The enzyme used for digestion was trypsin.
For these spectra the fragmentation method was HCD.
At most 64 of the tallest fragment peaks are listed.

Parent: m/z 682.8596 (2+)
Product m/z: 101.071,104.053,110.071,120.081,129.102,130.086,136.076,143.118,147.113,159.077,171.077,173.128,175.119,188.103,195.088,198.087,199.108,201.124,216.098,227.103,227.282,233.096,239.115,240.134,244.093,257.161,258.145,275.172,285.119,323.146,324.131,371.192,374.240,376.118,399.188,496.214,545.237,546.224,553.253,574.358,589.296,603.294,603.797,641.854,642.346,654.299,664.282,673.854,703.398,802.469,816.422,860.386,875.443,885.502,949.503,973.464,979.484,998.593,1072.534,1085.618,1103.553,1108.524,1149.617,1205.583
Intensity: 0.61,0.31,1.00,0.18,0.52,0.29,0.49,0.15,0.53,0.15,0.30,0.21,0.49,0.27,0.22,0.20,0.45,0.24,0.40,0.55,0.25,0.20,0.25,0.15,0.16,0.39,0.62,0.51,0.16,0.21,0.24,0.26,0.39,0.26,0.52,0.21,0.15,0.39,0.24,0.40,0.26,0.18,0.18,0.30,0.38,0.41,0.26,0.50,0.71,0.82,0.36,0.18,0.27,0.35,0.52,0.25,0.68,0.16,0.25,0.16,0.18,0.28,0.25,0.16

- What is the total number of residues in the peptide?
  Residues: 12.

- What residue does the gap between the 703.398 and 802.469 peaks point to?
  The gap equals 99.071 and corresponds to valine (V), which has a residue mass of 99.068.

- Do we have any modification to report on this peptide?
  The answer is yes: oxidation on M5.

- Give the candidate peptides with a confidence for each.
  * QSSLM[Oxidation]VESLVQK (near certain)

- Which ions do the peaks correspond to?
  101.071 a_1
104.053 immonium M
129.102 y_1-H2O
130.086 y_1-NH3
147.113 y_1
173.128 int SL-CO
188.103 a_2
198.087 b_2-H2O
201.124 int SL
216.098 b_2
257.161 y_2-H2O
258.145 y_2-NH3
275.172 y_2
285.119 b_3-H2O
374.240 y_3
399.188 b_4-NH3
545.237 b_5-H2O
546.224 b_5-NH3
574.358 y_5
673.854 p-H2O(2+)
703.398 y_6
802.469 y_7
860.386 b_8-H2O
885.502 y_8-CH4SO
949.503 y_8
973.464 b_9-H2O
998.593 y_9-CH4SO
1072.534 b_10-H2O
1085.618 y_10-CH4SO
1149.617 y_10

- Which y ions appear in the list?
  y1, y2, y3, y5, y6, y7, y8 and y10.

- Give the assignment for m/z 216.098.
  Identity of m/z 216.098: b_2 - the first 2 residues (QS), charge 1+.

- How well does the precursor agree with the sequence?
  The theoretical value, m/z 682.8581, yields a relative error of +2.1 ppm.

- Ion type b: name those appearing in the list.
  b2.